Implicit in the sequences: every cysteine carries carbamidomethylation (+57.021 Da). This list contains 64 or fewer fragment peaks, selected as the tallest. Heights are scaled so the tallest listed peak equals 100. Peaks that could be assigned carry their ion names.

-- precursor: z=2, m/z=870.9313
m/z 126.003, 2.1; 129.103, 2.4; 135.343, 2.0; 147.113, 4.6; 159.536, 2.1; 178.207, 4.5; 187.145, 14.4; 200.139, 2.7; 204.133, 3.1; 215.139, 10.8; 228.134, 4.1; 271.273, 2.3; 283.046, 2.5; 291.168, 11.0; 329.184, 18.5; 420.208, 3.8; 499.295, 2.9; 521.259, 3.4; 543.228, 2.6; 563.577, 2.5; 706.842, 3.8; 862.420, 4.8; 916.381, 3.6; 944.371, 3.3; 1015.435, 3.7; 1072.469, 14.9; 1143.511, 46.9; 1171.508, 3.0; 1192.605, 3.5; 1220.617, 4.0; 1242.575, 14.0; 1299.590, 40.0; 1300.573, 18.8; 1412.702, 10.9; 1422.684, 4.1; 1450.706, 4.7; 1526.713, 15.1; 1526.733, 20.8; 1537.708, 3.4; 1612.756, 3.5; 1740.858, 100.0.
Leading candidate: no peptide assigned
Measured neutral mass: 1739.848 Da

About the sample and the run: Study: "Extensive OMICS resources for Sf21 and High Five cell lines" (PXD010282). The study covers Spodoptera frugiperda and Trichoplusia ni. Recorded for this sample: strain: High Five; material: cells; extract: tryptic peptides, high pH reversed-phase prefractionated; method: MaxQuant Andromeda peak list, HCD FTMS. For digestion, trypsin was used. Peaks come from MaxQuant's processed lists, in which most multiply charged fragments are given as 1+.